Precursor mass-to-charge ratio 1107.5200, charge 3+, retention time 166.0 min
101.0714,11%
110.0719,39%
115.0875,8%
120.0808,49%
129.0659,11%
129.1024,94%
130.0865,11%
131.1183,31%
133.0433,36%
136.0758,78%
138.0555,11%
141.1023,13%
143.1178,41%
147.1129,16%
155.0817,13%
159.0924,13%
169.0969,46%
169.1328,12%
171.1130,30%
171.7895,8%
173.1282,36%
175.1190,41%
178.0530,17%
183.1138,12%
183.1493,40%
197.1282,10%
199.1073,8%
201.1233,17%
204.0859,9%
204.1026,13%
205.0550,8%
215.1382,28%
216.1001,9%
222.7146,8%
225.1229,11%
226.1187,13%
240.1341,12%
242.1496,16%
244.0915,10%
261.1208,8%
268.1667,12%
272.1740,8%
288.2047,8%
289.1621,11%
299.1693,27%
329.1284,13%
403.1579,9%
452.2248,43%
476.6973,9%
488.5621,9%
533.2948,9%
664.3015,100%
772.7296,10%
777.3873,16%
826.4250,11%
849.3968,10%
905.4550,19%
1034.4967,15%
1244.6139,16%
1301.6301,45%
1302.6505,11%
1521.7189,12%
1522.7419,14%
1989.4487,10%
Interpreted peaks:
y5: 664.30
immonium Y: 136.08
y11: 1301.63
y3: 452.22
y1: 175.12
immonium C(cam): 133.04
a2: 215.14
AVAG internal: 299.17
y7: 905.46
AVA internal: 242.15
y6: 777.39
y10: 1244.61
y8: 1034.50
C(+57.02)PA internal: 329.13
PAV internal: 268.17
y13: 1521.72
b2-H2O: 225.12
y2: 289.16
immonium Q: 101.07
b3: 403.16
Peptide call: EIC(+57.02)SKYIYDQC(+57.02)PAVAGYGPIEQLPDYNR with an M+1 precursor
Certainty: probable, 90%
Modifications: carbamidomethylation on C3 and carbamidomethylation on C11 | Formula: C147H219N37O47S2 | Calculated mass: 3318.5325 Da | Protein match: Cytochrome b-c1 complex subunit 1, mitochondrial (UQCRC1, P31930) | Protein positions: 443-470 | Taxon: Homo sapiens

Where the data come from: Biological source: Homo sapiens. Sample conditions: material: peripheral blood mononuclear cells; treatment: inflammatory stimulation plus dexamethasone; extract: cytoplasmic proteins. Enzyme: trypsin. Dissociation method: HCD.